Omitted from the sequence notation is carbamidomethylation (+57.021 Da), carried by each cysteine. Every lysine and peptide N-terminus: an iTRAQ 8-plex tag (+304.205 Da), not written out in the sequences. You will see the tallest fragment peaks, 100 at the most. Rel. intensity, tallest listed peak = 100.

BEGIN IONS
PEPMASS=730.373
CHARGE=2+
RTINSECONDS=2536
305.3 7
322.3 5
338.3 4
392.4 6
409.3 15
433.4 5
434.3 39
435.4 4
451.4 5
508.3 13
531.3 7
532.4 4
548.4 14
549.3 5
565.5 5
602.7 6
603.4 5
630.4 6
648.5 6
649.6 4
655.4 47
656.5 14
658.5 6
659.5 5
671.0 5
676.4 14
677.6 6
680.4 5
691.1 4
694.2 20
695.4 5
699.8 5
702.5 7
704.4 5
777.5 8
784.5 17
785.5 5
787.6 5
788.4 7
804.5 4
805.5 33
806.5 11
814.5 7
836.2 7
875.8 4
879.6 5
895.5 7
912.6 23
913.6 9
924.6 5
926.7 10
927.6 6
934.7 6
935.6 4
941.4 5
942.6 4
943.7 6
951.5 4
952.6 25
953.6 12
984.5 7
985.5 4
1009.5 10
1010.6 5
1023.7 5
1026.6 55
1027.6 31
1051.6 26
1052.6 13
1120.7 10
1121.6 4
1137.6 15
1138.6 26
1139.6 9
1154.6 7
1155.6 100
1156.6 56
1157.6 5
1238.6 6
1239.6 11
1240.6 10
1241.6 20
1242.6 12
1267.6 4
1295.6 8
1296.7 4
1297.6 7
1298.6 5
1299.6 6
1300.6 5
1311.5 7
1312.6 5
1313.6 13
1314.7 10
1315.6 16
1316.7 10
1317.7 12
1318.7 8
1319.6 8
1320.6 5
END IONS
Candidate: ENQEFVSFR
Estimated confidence: very high
Other candidates: none
Mods: only the fixed ones | Molecular formula: C58[13C]7H98N17[15N]O20 | Monoisotopic mass: 1458.7410 Da | Share of listed intensity explained: 49% | Bonds covered: 7 of 8 | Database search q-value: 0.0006
Peak labels: 322.3 y2, 409.3 y3, 508.3 y4, 655.4 y5, 784.5 y6, 912.6 y7, 1026.6 y8, 434.3 b1, 548.4 b2, 676.4 b3, 805.5 b4, 952.6 b5, 1051.6 b6, 1138.6 b7, 305.3 y2-NH3, 392.4 y3-NH3, 895.5 y7-NH3, 1009.5 y8-NH3, 531.3 b2-NH3, 658.5 b3-H2O, 788.4 b4-NH3, 1120.7 b7-H2O, 1267.6 b8-H2O, 648.5 a3, 777.5 a4, 435.4 b1 iso1, 549.3 b2 iso1, 656.5 y5 iso1, 677.6 b3 iso1, 785.5 y6 iso1, 806.5 b4 iso1, 913.6 y7 iso1, 953.6 b5 iso1, 1010.6 y8-NH3 iso1, 1027.6 y8 iso1, 1052.6 b6 iso1, 1139.6 b7 iso1

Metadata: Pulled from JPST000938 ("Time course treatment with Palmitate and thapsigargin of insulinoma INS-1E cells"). The sample analysed here came from Rattus rattus. Rat INS-1E insulinoma cells were treated with palmitate or thapsigargin over a time course (0, 4, 16, 24 h) in biological duplicate, each set labelled with iTRAQ 8-plex. The study maps the beta-cell proteome response to lipotoxicity and ER stress. Recorded for this sample: material: INS-1E insulinoma cells; strain: INS-1E. The sample was digested using trypsin. Fragmentation was carried out by CID, with LTQ Orbitrap Velos as the instrument. Fragment tolerance: 0.5 m/z.